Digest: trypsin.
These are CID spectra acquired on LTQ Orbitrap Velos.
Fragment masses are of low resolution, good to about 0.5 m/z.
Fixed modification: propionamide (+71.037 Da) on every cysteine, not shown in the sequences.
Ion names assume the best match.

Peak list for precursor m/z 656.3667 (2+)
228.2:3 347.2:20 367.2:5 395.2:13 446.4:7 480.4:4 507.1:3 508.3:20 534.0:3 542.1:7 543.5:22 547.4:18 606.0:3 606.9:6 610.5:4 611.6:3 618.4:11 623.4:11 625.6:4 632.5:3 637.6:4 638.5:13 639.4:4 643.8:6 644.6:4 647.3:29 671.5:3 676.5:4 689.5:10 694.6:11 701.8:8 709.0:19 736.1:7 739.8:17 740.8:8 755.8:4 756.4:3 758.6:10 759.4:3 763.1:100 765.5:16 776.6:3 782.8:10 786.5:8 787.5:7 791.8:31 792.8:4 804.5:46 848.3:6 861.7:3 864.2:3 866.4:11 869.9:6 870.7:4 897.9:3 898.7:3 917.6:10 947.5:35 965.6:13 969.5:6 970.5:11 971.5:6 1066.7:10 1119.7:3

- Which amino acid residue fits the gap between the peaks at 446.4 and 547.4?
  The match is threonine (T): gap 101.0, residue mass 101.0.

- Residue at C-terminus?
  Arginine, written R.

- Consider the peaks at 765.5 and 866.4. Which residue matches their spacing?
  Observed difference: 100.9. Matching residue: threonine (T). Residue mass: 101.0.

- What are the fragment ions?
  228.2 -> y2-H2O, 347.2 -> y3, 395.2 -> b4, 446.4 -> y4, 480.4 -> a5, 508.3 -> b5, 547.4 -> y5, 618.4 -> y6, 623.4 -> b6, 647.3 -> precursor-H2O^2, 671.5 -> y7-H2O, 676.5 -> b7-H2O, 689.5 -> y7, 694.6 -> b7, 765.5 -> b8, 786.5 -> y8-H2O, 804.5 -> y8, 866.4 -> b9, 917.6 -> y9, 947.5 -> b10-H2O, 965.6 -> b10, 1066.7 -> b11, 1119.7 -> b12-H2O

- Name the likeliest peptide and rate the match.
  [Gln->pyro-Glu]-QGLLLDAATVTAR (confident)

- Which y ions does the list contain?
  y3, y4, y5, y6, y7, y8 and y9.

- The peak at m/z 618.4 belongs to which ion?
  The ion observed at m/z 618.4 is y6. It represents the last 6 residues (ATVTAR), charge 1+.

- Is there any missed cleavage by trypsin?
  None.